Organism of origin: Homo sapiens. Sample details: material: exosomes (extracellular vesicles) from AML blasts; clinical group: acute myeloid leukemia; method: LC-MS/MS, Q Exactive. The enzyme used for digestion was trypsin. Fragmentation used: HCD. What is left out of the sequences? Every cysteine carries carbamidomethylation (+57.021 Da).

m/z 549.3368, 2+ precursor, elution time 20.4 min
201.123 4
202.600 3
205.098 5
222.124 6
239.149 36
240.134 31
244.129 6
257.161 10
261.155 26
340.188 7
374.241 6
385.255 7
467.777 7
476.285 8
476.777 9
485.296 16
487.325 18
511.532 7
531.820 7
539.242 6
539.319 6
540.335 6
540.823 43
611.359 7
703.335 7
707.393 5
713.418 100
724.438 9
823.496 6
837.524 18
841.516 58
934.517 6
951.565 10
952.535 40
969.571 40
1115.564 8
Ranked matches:
- KQKPELLNK [99%]
Modified residues: none | Elemental formula: C49H88N14O14 | Calculated mass: 1096.6604 Da | Precursor error: -1.3 ppm | Intensity explained: 81% | Source protein: FACT complex subunit SPT16 (SUPT16H, Q9Y5B9) | Species: Homo sapiens | Observed mass: 1096.659 Da | Order not fixed by the main ion series: P4-E5
Peak identities: y2 (261.155) | y3 (374.241) | y4 (487.325) | y6 (713.418) | y7 (841.516) | y8 (969.571) | y8^2 (485.296) | b2 (257.161) | b3 (385.255) | b5 (611.359) | b6 (724.438) | b7 (837.524) | b8 (951.565) | b8^2 (476.285) | y2-17 (244.129) | y7-18 (823.496) | y8-17^2 (476.777) | b2-18 (239.149) | b2-17 (240.134) | b8-17^2 (467.777) | parent-18^2 (540.335) | parent-17^2 (540.823) | internal PEL (340.188)